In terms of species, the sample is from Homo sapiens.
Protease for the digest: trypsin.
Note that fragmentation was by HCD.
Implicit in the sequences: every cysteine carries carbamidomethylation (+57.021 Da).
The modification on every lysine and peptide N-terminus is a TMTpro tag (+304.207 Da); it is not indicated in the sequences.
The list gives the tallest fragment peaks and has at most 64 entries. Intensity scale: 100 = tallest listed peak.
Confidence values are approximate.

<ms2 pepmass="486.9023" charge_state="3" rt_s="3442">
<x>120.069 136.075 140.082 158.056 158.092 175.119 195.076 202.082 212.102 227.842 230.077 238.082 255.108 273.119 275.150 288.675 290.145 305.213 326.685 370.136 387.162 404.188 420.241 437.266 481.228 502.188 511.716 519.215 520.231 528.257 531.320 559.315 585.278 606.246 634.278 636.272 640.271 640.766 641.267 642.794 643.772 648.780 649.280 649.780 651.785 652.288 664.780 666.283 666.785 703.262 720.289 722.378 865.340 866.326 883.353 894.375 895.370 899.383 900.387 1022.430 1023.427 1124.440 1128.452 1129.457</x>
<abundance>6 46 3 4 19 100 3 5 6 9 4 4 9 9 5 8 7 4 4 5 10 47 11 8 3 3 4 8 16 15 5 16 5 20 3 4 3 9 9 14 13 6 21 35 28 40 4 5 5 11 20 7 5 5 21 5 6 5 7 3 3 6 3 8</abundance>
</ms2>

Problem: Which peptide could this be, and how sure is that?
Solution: DRYNSDNDR
Chance of being right: 0.99

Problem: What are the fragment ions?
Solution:
175.119 y1
404.188 y3
136.075 immonium Y
883.353 y7
606.246 y5
720.289 y6
158.092 y1-NH3
559.315 b2-NH3
520.231 y8^2+
528.257 b6^2+
642.794 b8^2+
420.241 b1
703.262 y6-NH3
387.162 y3-NH3
273.119 y2-NH3
519.215 y4
288.675 b2^2+
722.378 b3-NH3
290.145 y2
866.326 y7-NH3
865.340 y7-H2O
585.278 b7^2+
202.082 int(NS)
511.716 y8-NH3^2+
305.213 cleaved tag
230.077 int(DN)
502.188 y4-NH3
1023.427 y8-NH3 isotope
634.278 b8-NH3^2+
481.228 parent-NH3^3+
1022.430 y8-NH3

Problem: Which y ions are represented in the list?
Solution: y1, y2, y3, y4, y5, y6, y7 and y8.